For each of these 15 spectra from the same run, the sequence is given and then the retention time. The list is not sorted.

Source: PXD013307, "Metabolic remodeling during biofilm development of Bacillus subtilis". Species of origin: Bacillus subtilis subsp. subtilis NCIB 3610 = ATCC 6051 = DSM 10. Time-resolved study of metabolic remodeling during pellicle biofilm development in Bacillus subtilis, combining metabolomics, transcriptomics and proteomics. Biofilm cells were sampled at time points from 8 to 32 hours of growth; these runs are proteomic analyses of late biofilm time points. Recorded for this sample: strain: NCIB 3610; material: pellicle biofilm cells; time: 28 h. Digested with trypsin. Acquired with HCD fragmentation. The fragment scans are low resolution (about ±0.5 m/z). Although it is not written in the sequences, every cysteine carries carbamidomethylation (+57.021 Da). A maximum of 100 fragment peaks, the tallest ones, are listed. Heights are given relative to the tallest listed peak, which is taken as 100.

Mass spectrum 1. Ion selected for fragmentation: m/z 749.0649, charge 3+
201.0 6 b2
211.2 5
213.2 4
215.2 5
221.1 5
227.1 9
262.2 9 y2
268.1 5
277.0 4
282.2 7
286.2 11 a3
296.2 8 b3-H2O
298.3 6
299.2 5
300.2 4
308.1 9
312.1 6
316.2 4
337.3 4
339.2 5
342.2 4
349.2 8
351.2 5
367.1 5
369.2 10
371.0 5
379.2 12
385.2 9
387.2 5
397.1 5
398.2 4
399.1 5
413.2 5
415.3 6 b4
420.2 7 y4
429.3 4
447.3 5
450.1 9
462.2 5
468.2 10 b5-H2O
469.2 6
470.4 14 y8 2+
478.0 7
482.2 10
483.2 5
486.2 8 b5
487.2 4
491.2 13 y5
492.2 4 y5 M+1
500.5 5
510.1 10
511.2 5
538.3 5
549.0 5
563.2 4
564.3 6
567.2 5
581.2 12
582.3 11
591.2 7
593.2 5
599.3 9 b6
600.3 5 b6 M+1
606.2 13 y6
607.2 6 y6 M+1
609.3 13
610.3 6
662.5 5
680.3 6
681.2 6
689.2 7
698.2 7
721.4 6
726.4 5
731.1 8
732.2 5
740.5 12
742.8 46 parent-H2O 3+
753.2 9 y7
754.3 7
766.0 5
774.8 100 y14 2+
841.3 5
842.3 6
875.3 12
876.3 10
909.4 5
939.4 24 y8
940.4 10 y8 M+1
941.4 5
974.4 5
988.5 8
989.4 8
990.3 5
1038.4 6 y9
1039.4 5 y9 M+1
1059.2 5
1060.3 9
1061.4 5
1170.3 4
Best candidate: VTITALVPPLAMVWM[+15.9949]DAASSR
Match probability: 0.99
Retention time: 71.9 min

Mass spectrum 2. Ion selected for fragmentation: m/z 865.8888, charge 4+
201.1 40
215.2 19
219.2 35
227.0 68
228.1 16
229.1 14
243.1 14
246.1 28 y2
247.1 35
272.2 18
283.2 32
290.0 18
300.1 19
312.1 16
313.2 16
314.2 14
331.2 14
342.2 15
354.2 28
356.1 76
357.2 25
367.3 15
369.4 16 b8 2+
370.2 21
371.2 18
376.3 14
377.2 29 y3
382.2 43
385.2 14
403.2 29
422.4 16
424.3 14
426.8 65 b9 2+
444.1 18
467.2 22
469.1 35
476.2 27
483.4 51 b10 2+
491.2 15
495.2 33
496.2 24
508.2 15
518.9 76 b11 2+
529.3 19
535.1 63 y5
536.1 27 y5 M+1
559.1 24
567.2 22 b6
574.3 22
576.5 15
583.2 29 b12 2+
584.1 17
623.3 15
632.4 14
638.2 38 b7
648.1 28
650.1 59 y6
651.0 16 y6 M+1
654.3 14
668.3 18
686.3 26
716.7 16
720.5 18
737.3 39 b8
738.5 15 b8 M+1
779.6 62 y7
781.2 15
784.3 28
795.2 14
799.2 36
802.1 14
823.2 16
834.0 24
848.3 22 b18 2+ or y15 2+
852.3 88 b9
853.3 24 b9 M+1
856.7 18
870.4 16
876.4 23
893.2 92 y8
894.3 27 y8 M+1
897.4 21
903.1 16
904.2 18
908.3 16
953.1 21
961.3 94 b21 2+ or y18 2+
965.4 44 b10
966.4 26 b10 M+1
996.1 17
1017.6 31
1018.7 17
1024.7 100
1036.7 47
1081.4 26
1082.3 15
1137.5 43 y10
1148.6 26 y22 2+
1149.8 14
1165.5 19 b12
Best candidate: AGHTEAAVDLAEACGSPGAGVICEIMNEDGTMAR
Match probability: 0.99
Retention time: 53.6 min

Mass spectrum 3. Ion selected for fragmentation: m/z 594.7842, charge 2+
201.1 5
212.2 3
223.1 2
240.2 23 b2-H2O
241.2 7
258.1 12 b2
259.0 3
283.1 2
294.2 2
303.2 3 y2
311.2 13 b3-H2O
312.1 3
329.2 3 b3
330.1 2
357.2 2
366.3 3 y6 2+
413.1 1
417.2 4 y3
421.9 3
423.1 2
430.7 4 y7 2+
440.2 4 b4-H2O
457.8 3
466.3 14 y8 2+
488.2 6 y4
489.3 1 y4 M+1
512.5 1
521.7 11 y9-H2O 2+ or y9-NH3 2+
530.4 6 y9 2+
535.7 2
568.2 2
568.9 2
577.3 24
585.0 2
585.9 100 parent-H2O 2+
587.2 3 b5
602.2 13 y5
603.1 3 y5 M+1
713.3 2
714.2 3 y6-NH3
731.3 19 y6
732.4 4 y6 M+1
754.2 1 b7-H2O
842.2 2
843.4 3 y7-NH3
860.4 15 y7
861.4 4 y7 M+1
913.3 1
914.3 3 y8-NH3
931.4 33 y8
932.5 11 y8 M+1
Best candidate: EQAEENANKR
Match probability: 0.99
Retention time: 13.5 min

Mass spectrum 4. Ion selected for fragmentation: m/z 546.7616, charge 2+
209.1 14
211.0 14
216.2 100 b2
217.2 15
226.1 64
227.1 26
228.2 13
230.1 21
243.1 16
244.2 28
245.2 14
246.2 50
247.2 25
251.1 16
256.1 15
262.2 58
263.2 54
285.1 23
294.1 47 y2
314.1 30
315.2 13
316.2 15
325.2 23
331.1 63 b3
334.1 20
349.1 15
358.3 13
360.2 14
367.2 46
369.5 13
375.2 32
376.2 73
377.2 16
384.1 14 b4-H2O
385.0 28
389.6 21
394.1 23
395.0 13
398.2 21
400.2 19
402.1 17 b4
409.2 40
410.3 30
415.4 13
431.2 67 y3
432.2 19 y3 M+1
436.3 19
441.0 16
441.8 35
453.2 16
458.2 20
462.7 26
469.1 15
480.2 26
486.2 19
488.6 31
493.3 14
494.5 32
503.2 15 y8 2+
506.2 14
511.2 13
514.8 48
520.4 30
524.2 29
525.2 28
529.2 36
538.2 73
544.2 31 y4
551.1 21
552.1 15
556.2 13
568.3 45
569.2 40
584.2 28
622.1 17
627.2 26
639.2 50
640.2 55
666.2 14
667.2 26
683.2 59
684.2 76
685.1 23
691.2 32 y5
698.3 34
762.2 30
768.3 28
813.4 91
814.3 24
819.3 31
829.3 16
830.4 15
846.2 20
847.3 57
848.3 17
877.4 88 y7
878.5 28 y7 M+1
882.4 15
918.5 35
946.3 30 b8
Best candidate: SQDAFLHM[+15.9949]K
Match probability: 0.99
Retention time: 21.9 min

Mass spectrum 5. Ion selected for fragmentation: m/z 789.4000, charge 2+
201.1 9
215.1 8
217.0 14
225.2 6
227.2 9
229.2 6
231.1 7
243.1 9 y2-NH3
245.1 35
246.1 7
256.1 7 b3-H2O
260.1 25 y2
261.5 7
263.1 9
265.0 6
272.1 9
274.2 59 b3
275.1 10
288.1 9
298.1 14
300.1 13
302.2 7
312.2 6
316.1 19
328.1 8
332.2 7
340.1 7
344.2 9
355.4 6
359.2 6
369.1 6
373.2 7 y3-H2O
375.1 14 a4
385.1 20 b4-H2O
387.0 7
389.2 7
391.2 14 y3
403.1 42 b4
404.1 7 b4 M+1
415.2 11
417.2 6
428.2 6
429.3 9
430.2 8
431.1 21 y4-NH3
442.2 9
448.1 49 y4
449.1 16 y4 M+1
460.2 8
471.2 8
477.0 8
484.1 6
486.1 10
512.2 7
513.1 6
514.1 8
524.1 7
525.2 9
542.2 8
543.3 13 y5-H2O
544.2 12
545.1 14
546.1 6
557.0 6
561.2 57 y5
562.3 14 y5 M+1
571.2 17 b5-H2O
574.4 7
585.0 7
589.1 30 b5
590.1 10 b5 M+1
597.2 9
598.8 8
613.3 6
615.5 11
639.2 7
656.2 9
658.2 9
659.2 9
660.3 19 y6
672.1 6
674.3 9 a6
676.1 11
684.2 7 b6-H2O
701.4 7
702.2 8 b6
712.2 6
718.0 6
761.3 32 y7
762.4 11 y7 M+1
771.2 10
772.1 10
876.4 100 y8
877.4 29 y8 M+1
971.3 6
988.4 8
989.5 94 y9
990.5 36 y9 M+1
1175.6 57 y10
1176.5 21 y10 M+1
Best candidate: SADEWLDTVLGMLK
Match probability: 0.99
Retention time: 72.1 min

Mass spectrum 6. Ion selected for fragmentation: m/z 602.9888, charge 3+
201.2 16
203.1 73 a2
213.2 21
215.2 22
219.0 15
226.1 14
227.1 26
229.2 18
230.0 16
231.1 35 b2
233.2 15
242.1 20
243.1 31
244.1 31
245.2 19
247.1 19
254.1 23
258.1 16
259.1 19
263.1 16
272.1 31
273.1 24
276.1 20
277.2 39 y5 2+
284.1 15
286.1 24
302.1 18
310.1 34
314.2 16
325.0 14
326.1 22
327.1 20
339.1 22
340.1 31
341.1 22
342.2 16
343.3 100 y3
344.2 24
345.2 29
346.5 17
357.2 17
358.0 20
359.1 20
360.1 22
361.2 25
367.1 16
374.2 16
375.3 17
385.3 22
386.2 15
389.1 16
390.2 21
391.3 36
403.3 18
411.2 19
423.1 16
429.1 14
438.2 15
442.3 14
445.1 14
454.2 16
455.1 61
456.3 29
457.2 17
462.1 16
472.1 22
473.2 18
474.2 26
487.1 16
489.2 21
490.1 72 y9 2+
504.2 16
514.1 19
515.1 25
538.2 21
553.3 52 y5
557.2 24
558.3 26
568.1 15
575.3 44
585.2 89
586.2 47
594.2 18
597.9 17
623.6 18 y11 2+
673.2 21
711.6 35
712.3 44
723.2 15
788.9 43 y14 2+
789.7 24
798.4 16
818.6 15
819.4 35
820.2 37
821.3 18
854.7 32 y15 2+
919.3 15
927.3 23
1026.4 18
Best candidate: VMMAEHEIAEIPLPVK
Match probability: 0.98
Retention time: 48.1 min

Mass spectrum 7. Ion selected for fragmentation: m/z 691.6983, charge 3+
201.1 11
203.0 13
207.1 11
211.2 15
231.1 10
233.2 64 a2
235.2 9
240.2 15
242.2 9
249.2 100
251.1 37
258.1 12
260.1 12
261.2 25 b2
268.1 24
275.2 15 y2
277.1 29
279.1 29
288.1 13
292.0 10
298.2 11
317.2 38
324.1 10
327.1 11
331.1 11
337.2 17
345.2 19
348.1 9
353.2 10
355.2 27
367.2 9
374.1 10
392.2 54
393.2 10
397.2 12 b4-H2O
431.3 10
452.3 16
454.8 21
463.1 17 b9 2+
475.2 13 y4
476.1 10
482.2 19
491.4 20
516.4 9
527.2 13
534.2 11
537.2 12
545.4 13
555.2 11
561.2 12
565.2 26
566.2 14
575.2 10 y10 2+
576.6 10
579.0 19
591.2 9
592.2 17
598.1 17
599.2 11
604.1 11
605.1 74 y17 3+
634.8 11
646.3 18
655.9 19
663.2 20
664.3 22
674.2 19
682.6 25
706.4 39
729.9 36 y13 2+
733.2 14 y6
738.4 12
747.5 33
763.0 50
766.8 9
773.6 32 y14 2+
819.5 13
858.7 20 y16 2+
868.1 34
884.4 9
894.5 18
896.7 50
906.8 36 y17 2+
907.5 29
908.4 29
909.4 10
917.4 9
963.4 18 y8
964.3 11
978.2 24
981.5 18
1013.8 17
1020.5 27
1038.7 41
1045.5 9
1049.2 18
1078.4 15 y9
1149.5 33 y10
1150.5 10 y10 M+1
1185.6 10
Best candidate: IFPGISPIVADTEEEAEKK
Match probability: 0.99
Retention time: 47.3 min

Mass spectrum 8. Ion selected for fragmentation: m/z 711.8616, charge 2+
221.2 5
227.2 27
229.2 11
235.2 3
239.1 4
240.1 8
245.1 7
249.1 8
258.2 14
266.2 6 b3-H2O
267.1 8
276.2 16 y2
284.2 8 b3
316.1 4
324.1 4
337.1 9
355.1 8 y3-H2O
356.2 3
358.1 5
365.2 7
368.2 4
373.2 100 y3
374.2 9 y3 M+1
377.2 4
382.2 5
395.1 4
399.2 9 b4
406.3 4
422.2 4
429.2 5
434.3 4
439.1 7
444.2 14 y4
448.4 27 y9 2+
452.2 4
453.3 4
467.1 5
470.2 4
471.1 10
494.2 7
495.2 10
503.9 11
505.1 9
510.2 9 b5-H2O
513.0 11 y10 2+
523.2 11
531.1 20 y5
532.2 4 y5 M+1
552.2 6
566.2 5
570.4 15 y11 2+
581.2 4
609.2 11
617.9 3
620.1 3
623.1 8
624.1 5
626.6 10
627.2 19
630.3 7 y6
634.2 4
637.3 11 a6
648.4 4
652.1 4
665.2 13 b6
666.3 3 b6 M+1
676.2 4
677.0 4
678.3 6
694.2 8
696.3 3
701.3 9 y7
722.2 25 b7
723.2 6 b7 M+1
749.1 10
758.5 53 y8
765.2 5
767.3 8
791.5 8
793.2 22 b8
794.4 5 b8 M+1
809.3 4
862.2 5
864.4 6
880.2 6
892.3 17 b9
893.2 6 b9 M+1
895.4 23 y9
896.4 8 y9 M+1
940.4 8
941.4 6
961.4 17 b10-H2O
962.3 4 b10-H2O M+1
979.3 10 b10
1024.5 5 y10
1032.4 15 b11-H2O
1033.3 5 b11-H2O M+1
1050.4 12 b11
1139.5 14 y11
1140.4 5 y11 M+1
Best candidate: AVLDEHGAVSAPEK
Match probability: 0.90
Retention time: 23.9 min

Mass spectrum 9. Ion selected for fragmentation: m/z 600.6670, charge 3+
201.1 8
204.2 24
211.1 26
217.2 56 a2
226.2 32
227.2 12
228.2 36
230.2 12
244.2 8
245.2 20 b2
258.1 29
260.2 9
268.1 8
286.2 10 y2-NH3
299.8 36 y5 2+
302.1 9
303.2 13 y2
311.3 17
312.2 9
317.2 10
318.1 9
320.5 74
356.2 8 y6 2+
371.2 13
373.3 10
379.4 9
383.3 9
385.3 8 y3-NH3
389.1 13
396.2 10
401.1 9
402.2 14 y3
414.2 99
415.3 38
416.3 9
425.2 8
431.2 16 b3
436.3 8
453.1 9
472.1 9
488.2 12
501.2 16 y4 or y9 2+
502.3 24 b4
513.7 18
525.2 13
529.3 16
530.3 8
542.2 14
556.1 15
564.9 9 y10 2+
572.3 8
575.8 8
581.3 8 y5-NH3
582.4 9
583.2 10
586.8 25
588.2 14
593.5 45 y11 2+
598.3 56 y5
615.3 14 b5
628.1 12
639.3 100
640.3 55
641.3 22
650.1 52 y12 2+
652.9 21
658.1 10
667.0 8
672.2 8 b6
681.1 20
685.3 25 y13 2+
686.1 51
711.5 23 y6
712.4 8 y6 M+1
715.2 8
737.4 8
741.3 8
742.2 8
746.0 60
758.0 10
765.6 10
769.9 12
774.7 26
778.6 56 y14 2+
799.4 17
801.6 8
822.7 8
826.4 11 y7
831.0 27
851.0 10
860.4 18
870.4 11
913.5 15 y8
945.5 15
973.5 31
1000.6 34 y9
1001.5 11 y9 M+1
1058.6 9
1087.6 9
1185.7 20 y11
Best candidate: LMWALGQSSDLPVVKR
Match probability: 0.99
Retention time: 47.5 min

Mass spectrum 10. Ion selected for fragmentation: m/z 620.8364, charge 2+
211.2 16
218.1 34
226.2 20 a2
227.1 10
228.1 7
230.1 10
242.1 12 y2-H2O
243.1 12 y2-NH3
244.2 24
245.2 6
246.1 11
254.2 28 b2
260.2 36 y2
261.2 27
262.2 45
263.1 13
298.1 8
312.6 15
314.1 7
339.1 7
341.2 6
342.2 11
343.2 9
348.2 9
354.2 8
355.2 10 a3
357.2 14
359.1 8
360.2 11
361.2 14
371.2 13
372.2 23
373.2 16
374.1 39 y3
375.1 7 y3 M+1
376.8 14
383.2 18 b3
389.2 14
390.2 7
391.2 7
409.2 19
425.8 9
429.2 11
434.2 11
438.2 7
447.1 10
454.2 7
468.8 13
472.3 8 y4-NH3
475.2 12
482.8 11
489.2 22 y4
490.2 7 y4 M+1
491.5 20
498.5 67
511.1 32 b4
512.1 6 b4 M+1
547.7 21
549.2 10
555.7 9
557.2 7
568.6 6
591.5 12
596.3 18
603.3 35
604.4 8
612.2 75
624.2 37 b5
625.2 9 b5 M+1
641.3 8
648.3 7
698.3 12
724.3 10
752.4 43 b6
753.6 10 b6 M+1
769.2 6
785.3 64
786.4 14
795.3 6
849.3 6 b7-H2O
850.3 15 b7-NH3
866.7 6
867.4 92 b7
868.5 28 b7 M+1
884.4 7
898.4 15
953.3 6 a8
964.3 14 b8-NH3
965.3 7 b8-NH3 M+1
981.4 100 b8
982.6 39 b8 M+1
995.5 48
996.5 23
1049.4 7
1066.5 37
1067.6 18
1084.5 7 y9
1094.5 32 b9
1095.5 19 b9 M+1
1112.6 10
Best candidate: RPEQLQDNLK
Match probability: 0.99
Retention time: 21.4 min

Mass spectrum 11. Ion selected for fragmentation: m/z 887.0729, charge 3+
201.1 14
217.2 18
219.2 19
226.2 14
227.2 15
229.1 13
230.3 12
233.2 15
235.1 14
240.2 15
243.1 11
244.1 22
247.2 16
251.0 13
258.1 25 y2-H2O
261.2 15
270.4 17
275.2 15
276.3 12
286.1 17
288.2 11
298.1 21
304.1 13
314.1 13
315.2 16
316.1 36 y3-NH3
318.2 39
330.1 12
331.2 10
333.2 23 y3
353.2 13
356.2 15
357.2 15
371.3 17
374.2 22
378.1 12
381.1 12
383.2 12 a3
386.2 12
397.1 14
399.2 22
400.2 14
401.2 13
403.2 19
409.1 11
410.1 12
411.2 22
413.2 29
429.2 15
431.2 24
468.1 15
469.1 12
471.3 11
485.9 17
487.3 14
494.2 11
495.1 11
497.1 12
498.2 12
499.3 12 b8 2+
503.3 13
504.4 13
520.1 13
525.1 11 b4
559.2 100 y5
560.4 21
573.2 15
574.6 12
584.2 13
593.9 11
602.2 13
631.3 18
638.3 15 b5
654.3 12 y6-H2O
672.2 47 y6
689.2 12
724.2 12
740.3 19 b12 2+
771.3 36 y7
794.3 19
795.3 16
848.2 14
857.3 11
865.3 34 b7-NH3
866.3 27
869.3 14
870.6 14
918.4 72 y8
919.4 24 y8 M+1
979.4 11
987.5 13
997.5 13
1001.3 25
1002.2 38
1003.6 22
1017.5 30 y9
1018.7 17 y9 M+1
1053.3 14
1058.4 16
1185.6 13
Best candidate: SWHNLEDDFDYGYVFVLPEGEK
Match probability: 0.99
Retention time: 57.5 min

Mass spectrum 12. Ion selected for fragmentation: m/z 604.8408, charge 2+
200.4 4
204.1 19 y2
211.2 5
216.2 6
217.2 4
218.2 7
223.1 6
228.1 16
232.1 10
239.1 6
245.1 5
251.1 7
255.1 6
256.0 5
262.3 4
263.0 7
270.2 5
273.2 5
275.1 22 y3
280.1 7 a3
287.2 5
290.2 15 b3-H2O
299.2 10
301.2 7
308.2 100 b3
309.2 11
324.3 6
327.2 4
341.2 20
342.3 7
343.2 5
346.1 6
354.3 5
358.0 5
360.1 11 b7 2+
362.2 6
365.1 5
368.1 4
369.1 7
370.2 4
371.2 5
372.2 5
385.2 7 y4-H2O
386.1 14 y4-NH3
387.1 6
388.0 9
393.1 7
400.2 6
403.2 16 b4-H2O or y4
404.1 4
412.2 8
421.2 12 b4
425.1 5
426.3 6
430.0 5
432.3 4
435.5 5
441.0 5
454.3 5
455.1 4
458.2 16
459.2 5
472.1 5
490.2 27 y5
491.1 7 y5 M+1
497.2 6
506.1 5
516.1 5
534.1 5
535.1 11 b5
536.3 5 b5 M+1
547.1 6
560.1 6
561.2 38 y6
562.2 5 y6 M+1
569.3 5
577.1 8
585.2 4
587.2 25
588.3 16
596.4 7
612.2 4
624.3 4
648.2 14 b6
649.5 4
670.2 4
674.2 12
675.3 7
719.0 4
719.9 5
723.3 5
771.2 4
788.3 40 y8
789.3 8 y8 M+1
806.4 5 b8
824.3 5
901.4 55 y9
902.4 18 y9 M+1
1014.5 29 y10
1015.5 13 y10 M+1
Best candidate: GHIINIASQAGK
Match probability: 0.99
Retention time: 25.9 min

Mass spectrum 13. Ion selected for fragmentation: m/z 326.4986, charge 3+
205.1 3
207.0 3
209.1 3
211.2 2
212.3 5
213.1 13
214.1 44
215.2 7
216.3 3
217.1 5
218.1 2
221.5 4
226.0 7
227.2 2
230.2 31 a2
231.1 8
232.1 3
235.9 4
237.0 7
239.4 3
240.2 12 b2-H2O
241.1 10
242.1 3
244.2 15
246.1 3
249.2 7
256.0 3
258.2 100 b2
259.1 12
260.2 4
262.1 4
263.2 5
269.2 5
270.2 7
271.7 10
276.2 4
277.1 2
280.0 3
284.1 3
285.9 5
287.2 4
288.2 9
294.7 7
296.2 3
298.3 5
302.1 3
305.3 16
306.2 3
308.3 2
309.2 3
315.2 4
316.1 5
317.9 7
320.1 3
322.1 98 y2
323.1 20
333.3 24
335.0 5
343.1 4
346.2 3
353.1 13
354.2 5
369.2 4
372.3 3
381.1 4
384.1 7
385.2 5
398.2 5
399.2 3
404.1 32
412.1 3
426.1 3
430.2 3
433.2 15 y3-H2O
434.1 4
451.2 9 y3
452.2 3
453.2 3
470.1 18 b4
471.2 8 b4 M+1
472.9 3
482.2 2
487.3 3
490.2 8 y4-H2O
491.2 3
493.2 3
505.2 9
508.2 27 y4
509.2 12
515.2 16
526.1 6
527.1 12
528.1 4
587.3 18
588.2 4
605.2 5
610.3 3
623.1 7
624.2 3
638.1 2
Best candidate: RTPDGEFR
Match probability: 0.95
Retention time: 18.4 min

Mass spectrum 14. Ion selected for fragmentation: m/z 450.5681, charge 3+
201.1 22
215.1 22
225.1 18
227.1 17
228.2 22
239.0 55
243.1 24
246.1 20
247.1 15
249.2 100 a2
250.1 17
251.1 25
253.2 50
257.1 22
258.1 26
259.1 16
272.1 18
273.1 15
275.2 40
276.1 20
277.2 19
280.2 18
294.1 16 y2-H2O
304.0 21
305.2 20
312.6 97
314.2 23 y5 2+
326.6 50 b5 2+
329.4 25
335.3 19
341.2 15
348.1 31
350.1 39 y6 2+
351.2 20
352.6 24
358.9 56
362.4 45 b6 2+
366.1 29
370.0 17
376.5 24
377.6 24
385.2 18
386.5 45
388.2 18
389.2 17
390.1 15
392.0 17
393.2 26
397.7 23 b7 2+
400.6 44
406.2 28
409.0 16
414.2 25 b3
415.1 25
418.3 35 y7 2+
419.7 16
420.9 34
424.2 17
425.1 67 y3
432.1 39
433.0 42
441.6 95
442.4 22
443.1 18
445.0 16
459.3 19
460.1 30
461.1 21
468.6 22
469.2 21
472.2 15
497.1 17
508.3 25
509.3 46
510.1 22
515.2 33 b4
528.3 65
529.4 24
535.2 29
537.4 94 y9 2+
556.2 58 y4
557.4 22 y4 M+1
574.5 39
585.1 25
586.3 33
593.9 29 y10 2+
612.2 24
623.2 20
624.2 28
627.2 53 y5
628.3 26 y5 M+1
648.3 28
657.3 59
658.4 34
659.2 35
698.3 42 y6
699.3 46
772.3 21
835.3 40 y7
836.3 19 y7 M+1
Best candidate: YIHTHAAMLHR
Match probability: 0.99
Retention time: 20.0 min

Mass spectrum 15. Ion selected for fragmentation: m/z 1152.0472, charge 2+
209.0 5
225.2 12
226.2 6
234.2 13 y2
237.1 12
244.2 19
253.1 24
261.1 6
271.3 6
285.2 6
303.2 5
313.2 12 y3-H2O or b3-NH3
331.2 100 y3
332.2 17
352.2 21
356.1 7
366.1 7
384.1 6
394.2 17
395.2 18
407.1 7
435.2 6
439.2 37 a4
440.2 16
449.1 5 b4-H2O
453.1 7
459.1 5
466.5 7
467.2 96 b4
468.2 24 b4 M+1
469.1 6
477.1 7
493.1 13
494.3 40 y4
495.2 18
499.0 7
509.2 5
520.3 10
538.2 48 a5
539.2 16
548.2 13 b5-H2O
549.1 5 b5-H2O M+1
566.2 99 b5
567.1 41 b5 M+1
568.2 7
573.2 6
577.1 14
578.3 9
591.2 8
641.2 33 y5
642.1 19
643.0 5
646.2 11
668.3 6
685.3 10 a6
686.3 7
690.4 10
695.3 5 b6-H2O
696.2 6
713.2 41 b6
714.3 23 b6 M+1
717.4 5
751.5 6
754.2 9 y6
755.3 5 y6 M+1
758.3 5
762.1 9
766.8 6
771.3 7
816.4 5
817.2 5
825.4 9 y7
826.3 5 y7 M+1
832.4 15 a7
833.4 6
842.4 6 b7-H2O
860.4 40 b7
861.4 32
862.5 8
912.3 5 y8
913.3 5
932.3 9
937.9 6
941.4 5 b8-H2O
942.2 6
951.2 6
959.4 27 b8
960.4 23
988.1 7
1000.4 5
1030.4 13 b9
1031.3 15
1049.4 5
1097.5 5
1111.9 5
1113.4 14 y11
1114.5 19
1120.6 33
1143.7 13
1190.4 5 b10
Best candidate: TIDHVFFVACGGSSAIM[+15.9949]YPSK
Match probability: 0.99
Retention time: 44.6 min